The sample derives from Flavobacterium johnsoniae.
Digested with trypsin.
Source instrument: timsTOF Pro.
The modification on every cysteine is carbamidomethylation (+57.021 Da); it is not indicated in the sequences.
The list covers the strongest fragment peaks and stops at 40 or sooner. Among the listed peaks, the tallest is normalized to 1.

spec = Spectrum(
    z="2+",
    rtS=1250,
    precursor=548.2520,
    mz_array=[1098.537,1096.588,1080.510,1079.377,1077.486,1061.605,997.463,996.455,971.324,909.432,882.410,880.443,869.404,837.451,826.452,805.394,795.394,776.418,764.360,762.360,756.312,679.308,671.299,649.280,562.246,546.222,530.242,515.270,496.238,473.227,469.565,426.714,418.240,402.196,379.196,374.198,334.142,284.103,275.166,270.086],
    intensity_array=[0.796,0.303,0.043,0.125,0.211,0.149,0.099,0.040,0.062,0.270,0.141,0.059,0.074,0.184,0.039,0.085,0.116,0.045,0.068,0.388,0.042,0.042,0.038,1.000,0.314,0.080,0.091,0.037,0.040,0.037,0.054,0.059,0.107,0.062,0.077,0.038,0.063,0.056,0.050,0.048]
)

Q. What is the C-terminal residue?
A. Lysine, written K.

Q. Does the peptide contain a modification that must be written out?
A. No reportable modification.

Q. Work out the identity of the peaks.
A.
275.166 → y3
562.246 → y6
649.280 → y7
762.360 → y8
909.432 → y9
334.142 → b3

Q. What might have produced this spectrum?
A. GEFLSGDDGAK (0.99)

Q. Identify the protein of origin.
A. Phosphomannomutase (Fjoh_4504, A5FBA9), residues 122 to 132.